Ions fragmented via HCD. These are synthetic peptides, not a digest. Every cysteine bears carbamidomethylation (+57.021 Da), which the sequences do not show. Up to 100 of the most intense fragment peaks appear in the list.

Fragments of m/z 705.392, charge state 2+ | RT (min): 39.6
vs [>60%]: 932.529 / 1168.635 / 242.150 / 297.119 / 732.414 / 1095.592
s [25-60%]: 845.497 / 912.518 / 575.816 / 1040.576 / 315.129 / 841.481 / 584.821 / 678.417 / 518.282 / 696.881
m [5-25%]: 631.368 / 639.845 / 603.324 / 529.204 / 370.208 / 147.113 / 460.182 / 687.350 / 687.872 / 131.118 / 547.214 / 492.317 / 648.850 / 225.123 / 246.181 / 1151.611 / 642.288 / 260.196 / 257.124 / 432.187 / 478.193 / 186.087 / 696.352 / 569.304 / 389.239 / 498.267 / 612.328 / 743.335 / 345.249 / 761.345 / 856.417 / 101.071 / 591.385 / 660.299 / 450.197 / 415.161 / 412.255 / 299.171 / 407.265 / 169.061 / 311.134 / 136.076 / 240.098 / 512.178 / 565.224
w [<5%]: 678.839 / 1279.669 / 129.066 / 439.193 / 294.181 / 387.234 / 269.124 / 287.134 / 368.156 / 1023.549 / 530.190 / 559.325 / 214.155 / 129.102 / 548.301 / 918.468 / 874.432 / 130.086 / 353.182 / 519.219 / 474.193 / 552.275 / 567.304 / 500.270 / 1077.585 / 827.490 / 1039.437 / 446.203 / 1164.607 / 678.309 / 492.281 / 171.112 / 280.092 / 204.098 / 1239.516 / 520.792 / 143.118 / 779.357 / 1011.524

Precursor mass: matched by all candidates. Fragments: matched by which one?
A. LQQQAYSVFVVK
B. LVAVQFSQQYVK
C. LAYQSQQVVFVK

A
b and y ions matched in the spectrum: 19 for A, 4 for B and 7 for C.

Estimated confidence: high
Peaks accounted for:
y1 +K 147.11
y2 +V 246.18
y3 +V 345.25
y4 +F 492.32
y5 +V 591.39
y6 +S 678.42
y7 +Y 841.48
y8 +A 912.52
y9 +Q 1040.58
y9++ 520.79
y10 +Q 1168.64
y10++ 584.82
y11++ +Q 648.85
b2 +LQ 242.15
b3 +Q 370.21
b4 +Q 498.27
b5 +A 569.30
b8 +YSV 918.47
b10 +FV 1164.61
y1-H2O 129.10
y1-NH3 130.09
y9-NH3 1023.55
y10-NH3 1151.61
y10-H2O++ 575.82
y11-NH3 1279.67
y11-H2O++ 639.85
b2-NH3 225.12
b3-NH3 353.18
b5-NH3 552.28
a2 214.16
p-NH3++ 696.88
internal QQ 257.12
internal QAYS 450.20
Imm-Q 101.07
Imm-Y 136.08